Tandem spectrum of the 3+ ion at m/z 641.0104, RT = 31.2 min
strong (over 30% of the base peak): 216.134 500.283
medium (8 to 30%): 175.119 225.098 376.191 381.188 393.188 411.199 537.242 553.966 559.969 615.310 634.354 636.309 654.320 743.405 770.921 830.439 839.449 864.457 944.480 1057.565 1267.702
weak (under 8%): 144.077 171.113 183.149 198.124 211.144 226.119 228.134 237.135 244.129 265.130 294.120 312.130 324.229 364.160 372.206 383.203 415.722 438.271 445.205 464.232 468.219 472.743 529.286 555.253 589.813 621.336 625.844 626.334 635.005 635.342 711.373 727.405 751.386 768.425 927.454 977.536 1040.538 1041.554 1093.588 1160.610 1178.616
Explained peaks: 175.119 (y1), 183.149 (internal PL-CO), 211.144 (internal PL), 216.134 (a2), 225.098 (internal HS), 226.119 (b2-H2O), 228.134 (internal LN), 237.135 (internal VH), 244.129 (b2), 294.120 (internal HSS-H2O), 312.130 (internal HSS), 324.229 (internal PLL), 372.206 (y6^2), 376.191 (b7^2), 381.188 (b3), 411.199 (internal VHSS), 415.722 (y7^2), 438.271 (internal PLLN), 445.205 (internal NSKD), 464.232 (y8-NH3^2), 468.219 (b4), 472.743 (y8^2), 500.283 (y4), 529.286 (y9^2), 537.242 (b5-H2O), 555.253 (b5), 559.969 (y15^3), 589.813 (b11^2), 615.310 (y5), 625.844 (y11-NH3^2), 634.354 (y11^2), 635.005 (p-H2O^3), 635.342 (p-H2O^3+i), 636.309 (b6-H2O), 654.320 (b6), 711.373 (b13^2), 727.405 (y13^2), 743.405 (y6), 770.921 (y14^2), 830.439 (y7), 839.449 (y15^2), 864.457 (b8), 927.454 (y8-NH3), 944.480 (y8), 977.536 (b9), 1040.538 (y9-NH3), 1057.565 (y9), 1160.610 (b11-H2O), 1178.616 (b11), 1267.702 (y11)
Candidate peptides:
1) (cam)-SVHSSVPLLNSKDPIDR (confidence 65%)
Measured neutral mass: 1920.009 Da

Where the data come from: The biological material was derived from Homo sapiens. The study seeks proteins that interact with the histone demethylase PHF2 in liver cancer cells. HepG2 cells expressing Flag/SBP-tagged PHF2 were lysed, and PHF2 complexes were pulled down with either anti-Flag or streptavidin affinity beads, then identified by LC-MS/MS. Sample conditions: strain: HepG2; material: cells; genotype: overexpression of Flag/SBP-tagged PHF2; extract: streptavidin affinity pull-down; treatment: bait: Flag/SBP-PHF2. Protease for the digest: trypsin. MS instrument: Q Exactive | fragmentation: HCD.